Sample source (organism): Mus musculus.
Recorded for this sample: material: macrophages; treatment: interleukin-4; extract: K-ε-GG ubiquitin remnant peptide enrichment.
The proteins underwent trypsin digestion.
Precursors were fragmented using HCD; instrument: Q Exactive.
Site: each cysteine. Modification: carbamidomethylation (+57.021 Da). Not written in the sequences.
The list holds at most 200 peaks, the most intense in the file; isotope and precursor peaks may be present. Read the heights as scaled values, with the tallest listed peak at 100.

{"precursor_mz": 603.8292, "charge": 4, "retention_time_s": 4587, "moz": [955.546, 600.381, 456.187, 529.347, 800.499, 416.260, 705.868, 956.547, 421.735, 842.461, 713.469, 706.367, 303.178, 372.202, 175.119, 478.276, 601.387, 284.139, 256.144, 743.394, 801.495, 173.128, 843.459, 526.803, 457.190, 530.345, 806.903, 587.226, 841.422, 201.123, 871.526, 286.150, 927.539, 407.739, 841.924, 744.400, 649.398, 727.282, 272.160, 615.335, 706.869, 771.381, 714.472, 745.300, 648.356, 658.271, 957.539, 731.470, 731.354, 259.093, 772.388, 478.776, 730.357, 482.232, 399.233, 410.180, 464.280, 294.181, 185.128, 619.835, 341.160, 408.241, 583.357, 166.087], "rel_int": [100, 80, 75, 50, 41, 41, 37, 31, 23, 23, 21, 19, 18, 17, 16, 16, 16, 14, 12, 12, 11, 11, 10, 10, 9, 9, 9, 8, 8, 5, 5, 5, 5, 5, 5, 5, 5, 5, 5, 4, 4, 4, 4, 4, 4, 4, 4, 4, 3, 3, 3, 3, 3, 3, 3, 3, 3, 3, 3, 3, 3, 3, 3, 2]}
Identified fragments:
175.12 y1 +R
303.18 y2 +Q
416.26 y3 +L
529.35 y4 +L
600.38 y5 +A
713.47 y6 +L
800.50 y7 +S
871.53 y8 +A
478.28 b5
615.34 b6 +H
743.39 b7 +Q
372.20 b7^2+
842.46 b8 +V
421.74 b8^2+
955.55 b9 +I
526.80 b10^2+ +P
648.36 b12^2+ +WG
705.87 b13^2+ +D
771.38 b14^2+ +M
806.90 b15^2+ +A
286.15 y2-17
399.23 y3-17
583.36 y5-17
841.42 b16-18^2+
173.13 SL-28 internal
185.13 LA internal
201.12 SL internal
256.14 PW-28 internal
272.16 ASL internal
284.14 PW internal
341.16 PWG internal
456.19 PWGD internal
587.23 PWGDM internal
457.19 PWGD internal 13C
530.35 y4 13C
601.39 y5 13C
706.37 b13^2+ 13C
706.87 b13^2+ 13C2
714.47 y6 13C
744.40 b7 13C
801.50 y7 13C
841.92 b16-18^2+ 13C
843.46 b8 13C
956.55 b9 13C
Possible peptides: {"GLIHGHQVIPWGDMASLALLQR": "confident"}
Modifications: none
Formula: C109H174N32O28S
Theoretical neutral mass: 2411.2896 Da
Precursor mass error: -0.8 ppm
Cleavages seen: 16 of 21
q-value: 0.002
Protein: Vacuolar protein sorting-associated protein 29 (Vps29, Q9QZ88)
Position in protein: 83-104
Protein's organism: Mus musculus
Observed mass: 2411.288 Da
Order taken from the database: G1-G5, W11-G12